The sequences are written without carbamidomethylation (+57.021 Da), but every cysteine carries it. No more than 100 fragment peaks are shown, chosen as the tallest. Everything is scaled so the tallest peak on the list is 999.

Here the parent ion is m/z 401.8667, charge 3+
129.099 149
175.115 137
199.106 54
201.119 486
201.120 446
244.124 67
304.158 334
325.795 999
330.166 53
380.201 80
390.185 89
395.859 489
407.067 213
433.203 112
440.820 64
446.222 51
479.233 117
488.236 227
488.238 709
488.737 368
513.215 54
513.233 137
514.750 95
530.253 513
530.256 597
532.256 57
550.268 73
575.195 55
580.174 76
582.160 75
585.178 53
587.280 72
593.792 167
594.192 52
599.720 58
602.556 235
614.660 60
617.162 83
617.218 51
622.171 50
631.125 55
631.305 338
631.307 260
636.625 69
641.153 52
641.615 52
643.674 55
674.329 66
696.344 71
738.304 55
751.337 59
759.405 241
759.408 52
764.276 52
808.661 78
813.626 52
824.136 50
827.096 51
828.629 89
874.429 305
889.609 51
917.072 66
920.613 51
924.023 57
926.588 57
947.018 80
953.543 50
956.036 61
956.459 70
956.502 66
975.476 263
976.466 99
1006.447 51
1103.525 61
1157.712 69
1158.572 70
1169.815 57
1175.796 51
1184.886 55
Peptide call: DLTDKTPEER, 0.99
Modifications: none | Molecular formula: C49H82N14O21 | Theoretical neutral mass: 1202.5779 Da | Precursor mass error: +0.3 ppm | Share of listed intensity explained: 41% | Cleavages seen: 7 of 9 | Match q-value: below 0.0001 | Protein: FeS assembly ATPase SufC (CPM_0640, A0A1N5TSS3) | Position in protein: 68-77 | Protein's organism: Cuniculiplasma divulgatum | Order taken from the database: D1-L2, E9-R10
Peak labels: 488.238 is y8^2+, 530.256 is y4, 395.859 is precursor-H2O^3+, 201.120 is a2, 488.737 is y8^2+ 13C, 631.305 is y5, 304.158 is y2, 874.429 is y7, 975.476 is y8, 759.405 is y6, 513.233 is y4-NH3, 479.233 is y8-H2O^2+, 433.203 is y3, 380.201 is y6^2+, 674.329 is b6, 330.166 is b3, 446.222 is TDKT internal

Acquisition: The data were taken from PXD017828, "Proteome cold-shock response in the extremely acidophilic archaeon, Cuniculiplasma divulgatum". The analysed material came from Cuniculiplasma divulgatum. Cells bead-beaten in ammonium bicarbonate with protease inhibitors; RapiGest denaturation, DTT/iodoacetamide, overnight trypsin digestion; glycophosphorylase B standard spiked; nanoACQUITY UPLC with SYNAPT G2-Si label-free quantification. Proteins were proteolysed with trypsin.